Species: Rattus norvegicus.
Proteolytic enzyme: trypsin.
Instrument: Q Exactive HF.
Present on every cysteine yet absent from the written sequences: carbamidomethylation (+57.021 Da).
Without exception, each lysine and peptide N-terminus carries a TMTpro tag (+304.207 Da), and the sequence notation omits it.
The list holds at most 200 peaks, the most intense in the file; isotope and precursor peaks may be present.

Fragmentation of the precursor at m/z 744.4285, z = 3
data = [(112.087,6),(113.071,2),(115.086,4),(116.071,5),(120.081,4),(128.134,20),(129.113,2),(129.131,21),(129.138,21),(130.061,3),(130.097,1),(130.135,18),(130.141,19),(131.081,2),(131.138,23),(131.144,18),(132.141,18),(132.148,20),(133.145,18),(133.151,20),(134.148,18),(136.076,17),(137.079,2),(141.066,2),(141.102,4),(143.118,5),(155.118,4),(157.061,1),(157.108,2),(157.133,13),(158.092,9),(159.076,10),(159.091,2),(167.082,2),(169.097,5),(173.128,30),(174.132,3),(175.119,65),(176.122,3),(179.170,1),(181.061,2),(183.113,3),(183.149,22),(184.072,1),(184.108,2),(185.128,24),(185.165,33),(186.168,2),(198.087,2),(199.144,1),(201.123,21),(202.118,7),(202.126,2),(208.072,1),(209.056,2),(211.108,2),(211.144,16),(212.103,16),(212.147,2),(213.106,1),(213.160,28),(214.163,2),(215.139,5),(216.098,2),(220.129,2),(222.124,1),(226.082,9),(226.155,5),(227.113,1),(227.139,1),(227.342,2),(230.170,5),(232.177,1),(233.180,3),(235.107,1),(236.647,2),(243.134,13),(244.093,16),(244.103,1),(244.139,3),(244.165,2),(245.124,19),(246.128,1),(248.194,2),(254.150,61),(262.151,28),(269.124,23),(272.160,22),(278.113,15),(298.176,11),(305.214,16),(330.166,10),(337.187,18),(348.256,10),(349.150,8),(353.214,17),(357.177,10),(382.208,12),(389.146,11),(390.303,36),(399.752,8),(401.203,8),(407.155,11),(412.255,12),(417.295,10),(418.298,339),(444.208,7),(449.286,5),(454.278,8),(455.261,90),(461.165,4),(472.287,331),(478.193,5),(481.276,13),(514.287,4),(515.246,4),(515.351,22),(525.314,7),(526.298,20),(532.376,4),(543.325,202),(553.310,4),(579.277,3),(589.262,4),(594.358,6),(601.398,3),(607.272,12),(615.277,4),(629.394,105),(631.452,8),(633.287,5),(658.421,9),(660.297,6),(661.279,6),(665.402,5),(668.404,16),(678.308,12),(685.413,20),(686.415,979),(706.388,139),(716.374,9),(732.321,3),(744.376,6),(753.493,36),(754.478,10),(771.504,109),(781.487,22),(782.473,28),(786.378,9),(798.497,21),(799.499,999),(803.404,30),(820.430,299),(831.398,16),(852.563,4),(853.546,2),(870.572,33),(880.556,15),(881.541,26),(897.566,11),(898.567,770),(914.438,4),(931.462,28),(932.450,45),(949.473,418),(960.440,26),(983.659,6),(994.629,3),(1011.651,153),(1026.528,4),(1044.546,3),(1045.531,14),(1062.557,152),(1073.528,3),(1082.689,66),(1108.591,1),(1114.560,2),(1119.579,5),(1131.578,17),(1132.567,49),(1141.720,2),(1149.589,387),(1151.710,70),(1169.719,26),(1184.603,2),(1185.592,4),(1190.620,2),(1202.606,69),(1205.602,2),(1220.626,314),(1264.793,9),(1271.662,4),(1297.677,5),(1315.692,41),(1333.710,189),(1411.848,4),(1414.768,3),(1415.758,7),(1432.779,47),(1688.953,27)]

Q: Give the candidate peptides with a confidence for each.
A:
1) LPNGLVIASLENYAPLSR [0.99]

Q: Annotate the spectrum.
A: 175.12 is y1, 262.15 is y2, 472.29 is y4, 236.65 is y4^2, 543.33 is y5, 706.39 is y6, 820.43 is y7, 949.47 is y8, 1062.56 is y9, 1149.59 is y10, 1220.63 is y11, 1333.71 is y12, 1432.78 is y13, 418.30 is b1, 515.35 is b2, 629.39 is b3, 686.42 is b4, 799.50 is b5, 898.57 is b6, 1011.65 is b7, 1082.69 is b8, 1169.72 is b9, 1411.85 is b11, 1688.95 is b13, 157.11 is y1-18, 158.09 is y1-17, 244.14 is y2-18, 245.12 is y2-17, 454.28 is y4-18, 455.26 is y4-17, 525.31 is y5-18, 526.30 is y5-17, 803.40 is y7-17, 931.46 is y8-18, 932.45 is y8-17, 1044.55 is y9-18, 1045.53 is y9-17, 1131.58 is y10-18, 1132.57 is y10-17, 1202.61 is y11-18, 1315.69 is y12-18, 1414.77 is y13-18, 1415.76 is y13-17, 668.40 is b4-18, 781.49 is b5-18, 782.47 is b5-17, 880.56 is b6-18, 881.54 is b6-17, 994.63 is b7-17, 1151.71 is b9-18, 1264.79 is b10-18, 390.30 is a1, 601.40 is a3, 658.42 is a4, 771.50 is a5, 870.57 is a6, 983.66 is a7, 1141.72 is a9, 131.08 is int(AS-28), 141.07 is int(AS-18), 141.10 is int(AP-28), 157.13 is int(IA-28), 159.08 is int(AS), 169.10 is int(AP), 173.13 is int(SL-28), 183.11 is int(SL-18), 183.15 is int(PL-28), 184.11 is int(PN-28), 185.13 is int(IA), 185.17 is int(LV-28), 201.12 is int(SL), 211.14 is int(PL), 212.10 is int(PN), 213.16 is int(LV), 215.14 is int(LE-28), 216.10 is int(EN-28), 226.08 is int(EN-18), 235.11 is int(YA), 243.13 is int(LE), 244.09 is int(EN), 254.15 is int(IAS-18), 269.12 is int(PNG), 272.16 is int(IAS), 278.11 is int(NY), 298.18 is int(PLS), 330.17 is int(SLE), 349.15 is int(NYA), 357.18 is int(LEN), 382.21 is int(PNGL), 389.15 is int(ENY-18), 401.20 is int(ASLE), 407.16 is int(ENY), 444.21 is int(SLEN), 478.19 is int(ENYA), 481.28 is int(PNGLV), 594.36 is int(PNGLVI), 112.09 is R-17 immonium, 129.11 is R immonium, 136.08 is Y immonium, 305.21 is tag ion, 128.13 is reporter, 129.13 is reporter, 129.14 is reporter, 130.14 is reporter, 130.14 is reporter, 131.14 is reporter, 131.14 is reporter, 132.14 is reporter, 132.15 is reporter, 133.15 is reporter, 133.15 is reporter, 134.15 is reporter, 137.08 is Y immonium 13C, 174.13 is int(SL-28) 13C, 176.12 is y1 13C, 186.17 is int(LV-28) 13C, 202.13 is int(SL) 13C, 212.15 is int(PL) 13C, 213.11 is int(PN) 13C, 214.16 is int(LV) 13C, 246.13 is y2-17 13C

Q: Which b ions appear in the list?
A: b1, b2, b3, b4, b5, b6, b7, b8, b9, b11 and b13.

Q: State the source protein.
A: Cytochrome b-c1 complex subunit 2, mitochondrial (Uqcrc2, P32551), residues 42 to 59.